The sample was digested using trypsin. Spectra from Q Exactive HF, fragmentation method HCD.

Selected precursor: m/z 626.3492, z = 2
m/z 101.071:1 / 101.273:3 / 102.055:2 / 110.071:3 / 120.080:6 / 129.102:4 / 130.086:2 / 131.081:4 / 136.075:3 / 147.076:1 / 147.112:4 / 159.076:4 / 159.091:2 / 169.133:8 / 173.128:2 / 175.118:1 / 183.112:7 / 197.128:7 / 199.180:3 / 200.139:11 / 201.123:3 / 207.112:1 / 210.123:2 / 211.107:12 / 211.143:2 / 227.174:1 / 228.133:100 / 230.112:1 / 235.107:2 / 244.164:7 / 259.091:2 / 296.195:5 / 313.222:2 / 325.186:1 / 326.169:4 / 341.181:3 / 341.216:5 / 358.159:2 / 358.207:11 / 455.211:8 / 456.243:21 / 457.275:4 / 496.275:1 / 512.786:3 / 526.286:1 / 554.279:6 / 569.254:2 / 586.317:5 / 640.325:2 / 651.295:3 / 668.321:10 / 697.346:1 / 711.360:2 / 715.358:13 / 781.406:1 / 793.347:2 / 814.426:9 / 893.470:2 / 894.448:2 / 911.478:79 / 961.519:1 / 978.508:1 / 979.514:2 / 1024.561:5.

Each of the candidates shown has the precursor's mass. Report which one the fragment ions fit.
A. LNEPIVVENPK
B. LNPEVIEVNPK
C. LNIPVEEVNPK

The answer is C. Match counts for b and y ions: 7 for A, 9 for B and 13 for C.

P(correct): 99%
Marked peaks: 228.133 [b(2)], 911.478 [y(8)], 456.243 [y(8)(2+)], 715.358 [y(6)], 211.107 [b(2)-NH3], 358.207 [y(3)], 200.139 [a(2)], 668.321 [PVEEVN internal], 814.426 [y(7)], 169.133 [PV-CO internal], 455.211 [PVEE internal], 244.164 [y(2)], 197.128 [PV internal], 554.279 [PVEEV internal], 586.317 [y(5)], 341.216 [b(3)], 1024.561 [y(9)], 457.275 [y(4)], 129.102 [y(1)-H2O], 147.112 [y(1)], 326.169 [PVE internal], 341.181 [y(3)-NH3], 512.786 [y(9)(2+)], 894.448 [y(8)-NH3], 893.470 [y(8)-H2O], 210.123 [b(2)-H2O], 358.159 [VEE internal], 313.222 [a(3)], 130.086 [y(1)-NH3], 259.091 [EE internal], 211.143 [IP internal], 102.055 [imm. E], 325.186 [NIP internal], 697.346 [y(6)-H2O]